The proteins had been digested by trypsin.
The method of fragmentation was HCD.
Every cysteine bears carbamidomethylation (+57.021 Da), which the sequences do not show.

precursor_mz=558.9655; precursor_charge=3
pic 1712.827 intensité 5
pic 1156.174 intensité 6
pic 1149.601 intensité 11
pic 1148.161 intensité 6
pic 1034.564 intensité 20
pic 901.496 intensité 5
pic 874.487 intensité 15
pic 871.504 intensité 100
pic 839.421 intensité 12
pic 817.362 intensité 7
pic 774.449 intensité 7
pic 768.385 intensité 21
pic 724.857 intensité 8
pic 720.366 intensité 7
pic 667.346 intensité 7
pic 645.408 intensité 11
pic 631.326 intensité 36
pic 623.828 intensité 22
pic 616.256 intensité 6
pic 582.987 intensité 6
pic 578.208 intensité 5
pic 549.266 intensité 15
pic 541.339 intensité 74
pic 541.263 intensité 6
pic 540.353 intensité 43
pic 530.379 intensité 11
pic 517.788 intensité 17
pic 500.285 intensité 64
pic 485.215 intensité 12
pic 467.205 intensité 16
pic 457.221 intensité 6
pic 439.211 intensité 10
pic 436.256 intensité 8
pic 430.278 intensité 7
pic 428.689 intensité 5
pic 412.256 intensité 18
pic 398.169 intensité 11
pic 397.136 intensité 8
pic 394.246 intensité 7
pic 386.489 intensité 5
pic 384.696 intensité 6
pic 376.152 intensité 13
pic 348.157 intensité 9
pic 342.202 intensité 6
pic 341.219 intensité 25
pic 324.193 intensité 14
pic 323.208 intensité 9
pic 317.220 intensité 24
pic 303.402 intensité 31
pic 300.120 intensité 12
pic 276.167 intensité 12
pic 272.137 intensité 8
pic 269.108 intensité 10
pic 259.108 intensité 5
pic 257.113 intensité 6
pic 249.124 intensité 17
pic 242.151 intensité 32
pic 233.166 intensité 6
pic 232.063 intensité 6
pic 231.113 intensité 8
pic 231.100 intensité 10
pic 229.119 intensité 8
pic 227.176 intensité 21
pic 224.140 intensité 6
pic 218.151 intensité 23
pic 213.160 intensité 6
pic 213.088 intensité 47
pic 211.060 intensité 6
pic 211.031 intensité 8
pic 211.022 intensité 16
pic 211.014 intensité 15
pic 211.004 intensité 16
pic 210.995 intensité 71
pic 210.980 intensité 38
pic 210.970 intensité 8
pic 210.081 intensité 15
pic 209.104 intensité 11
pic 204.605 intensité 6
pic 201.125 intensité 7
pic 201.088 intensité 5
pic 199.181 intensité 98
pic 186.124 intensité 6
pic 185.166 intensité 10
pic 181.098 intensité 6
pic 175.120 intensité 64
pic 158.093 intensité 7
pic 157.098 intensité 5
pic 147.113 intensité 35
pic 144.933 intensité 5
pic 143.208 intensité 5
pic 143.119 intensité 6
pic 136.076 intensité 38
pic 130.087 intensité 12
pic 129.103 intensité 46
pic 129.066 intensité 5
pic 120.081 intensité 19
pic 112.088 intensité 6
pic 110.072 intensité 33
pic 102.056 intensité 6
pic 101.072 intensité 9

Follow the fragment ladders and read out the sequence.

Neutral mass 1673.875 Da (precursor m/z 558.9655, 3+).

Stepping through the y ions from the C-terminus, beginning from water plus a proton (19.018):
y1 175.120: +156.102 = R
y 530.379: +355.259 = an unresolved gap
y 645.408: +115.029 = D
y 774.449: +129.041 = E
y 871.504: +97.055 = P
y 1034.564: +163.060 = Y
y 1149.601: +115.037 = D
From the last y ion to the whole peptide (MH+): 525.28 = an unresolved gap

b series, N-terminal end first, starting from the mass of a proton (1.007):
b2 227.176: +226.169 = maybe L/I + L/I
b3 342.202: +115.026 = D

b 342.202 plus y 1149.601 differs from the neutral mass plus two protons by 184.09 = a gap, perhaps P + S

Result: <gap 226.169>D<gap 184.09>DYPED<gap 355.259>R, incomplete where a mass is shown.

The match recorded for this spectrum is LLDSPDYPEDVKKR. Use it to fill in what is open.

226.169 = LL (calculated 226.168)
184.09 = SP (calculated 184.085)
355.259 = VKK (calculated 355.258)
The peptide's calculated mass is 1673.862 Da.

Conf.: 0.99
Identified fragments: 102.056 = immonium E | 112.088 = immonium R-NH3 | 136.076 = immonium Y | 158.093 = y(1)-NH3 | 175.120 = y(1) | 199.181 = a(2) | 227.176 = b(2) | 300.120 = internal DSP | 323.208 = y(5)++ | 324.193 = b(3)-H2O | 342.202 = b(3) | 376.152 = internal PDY | 436.256 = y(7)++ | 517.788 = y(8)++ | 530.379 = y(4) | 623.828 = y(10)++ | 645.408 = y(5) | 667.346 = y(11)++ | 724.857 = y(12)++ | 774.449 = y(6) | 871.504 = y(7) | 1034.564 = y(8) | 1149.601 = y(9)